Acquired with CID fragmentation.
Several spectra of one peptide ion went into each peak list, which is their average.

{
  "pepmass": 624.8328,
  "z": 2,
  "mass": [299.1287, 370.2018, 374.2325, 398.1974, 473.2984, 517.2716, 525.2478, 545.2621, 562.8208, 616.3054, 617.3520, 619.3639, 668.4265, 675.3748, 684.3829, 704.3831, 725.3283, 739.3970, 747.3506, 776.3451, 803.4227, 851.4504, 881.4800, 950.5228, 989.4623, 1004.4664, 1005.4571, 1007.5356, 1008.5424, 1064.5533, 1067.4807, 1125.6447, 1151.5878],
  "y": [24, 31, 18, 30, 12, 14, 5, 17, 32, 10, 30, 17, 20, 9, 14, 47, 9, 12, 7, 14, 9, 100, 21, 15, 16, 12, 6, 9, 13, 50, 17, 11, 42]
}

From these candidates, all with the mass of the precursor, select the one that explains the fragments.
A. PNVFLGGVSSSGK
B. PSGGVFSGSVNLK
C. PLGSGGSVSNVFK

Choice B, PSGGVFSGSVNLK. Matched b and y ions: 1 for A, 14 for B and 1 for C.

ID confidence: 0.99
Marked peaks: 299.1287 (b4), 370.2018 (a5), 374.2325 (y3), 398.1974 (b5), 473.2984 (y4), 517.2716 (a6), 545.2621 (b6), 616.3054 (prec-NH3^2), 617.3520 (y6), 704.3831 (y7), 776.3451 (b9), 851.4504 (y8), 950.5228 (y9), 989.4623 (b11), 1007.5356 (y10), 1064.5533 (y11), 1151.5878 (y12)